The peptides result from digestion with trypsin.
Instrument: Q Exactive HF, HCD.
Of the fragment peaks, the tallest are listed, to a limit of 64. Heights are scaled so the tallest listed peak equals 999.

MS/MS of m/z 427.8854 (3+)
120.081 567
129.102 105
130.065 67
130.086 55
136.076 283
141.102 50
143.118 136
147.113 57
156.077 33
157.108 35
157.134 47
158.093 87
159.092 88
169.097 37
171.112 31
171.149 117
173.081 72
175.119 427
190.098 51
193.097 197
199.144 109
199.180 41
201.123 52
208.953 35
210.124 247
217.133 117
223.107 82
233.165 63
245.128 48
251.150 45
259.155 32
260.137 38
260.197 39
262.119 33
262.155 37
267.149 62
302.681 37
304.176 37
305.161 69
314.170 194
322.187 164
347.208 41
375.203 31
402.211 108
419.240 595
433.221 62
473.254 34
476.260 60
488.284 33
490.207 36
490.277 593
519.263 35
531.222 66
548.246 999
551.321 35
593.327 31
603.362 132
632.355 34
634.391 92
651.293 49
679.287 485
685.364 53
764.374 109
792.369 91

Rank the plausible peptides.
{"RFEDMIAPFR": "99%"}

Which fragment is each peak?
b4 = 548.246, y3 = 419.240, y4 = 490.277, immonium F = 120.081, b5 = 679.287, y1 = 175.119, y3²⁺ = 210.124, y2 = 322.187, y5 = 603.362, int(PF-CO) = 217.133, a6 = 764.374, y3-NH3 = 402.211, b6 = 792.369, y1-NH3 = 158.093, y2-NH3 = 305.161, b4-NH3 = 531.222, b3 = 433.221, int(AP-CO) = 141.102, a5 = 651.293, int(PF) = 245.128, b2 = 304.176, int(AP) = 169.097, y1-H2O = 157.108, y4-NH3 = 473.254